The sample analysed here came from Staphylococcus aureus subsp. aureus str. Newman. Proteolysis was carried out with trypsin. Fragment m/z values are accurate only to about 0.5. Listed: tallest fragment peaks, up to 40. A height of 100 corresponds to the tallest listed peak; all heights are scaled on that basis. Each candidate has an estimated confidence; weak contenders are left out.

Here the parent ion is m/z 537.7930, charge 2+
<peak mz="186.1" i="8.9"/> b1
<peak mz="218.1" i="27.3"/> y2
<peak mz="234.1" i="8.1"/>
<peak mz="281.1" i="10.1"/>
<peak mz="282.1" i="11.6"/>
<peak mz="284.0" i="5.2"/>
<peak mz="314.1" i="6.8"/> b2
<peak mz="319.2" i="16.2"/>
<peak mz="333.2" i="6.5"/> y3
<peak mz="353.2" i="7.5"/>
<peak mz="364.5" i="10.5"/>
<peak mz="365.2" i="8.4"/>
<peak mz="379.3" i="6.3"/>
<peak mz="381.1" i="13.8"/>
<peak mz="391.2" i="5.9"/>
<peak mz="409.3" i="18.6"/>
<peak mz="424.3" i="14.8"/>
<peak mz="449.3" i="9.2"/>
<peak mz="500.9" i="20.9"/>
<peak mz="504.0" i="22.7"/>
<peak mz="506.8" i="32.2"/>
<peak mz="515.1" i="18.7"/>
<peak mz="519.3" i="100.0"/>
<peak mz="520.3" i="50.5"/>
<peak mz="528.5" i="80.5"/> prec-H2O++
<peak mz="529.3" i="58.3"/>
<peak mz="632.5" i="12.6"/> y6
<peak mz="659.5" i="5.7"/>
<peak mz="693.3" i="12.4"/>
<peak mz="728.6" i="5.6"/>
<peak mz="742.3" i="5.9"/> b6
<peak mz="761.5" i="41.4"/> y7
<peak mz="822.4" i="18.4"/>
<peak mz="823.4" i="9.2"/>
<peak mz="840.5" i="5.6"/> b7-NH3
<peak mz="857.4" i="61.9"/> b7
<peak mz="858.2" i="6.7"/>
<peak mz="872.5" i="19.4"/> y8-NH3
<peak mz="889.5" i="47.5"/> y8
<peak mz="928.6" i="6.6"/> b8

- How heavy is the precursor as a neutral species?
  1073.571 Da, found by subtracting 1.00728 from the m/z and multiplying the difference by 2.

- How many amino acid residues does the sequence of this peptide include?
  Peptide length = 9 residues.

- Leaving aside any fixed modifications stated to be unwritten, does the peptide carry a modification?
  Yes, modified as follows: carbamidomethylation on the N-terminus.

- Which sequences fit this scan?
  (cam)-KQEVTVDAK (fairly confident)

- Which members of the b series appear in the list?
  b1, b2, b6, b7 and b8.

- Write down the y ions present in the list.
  y2, y3, y6, y7 and y8.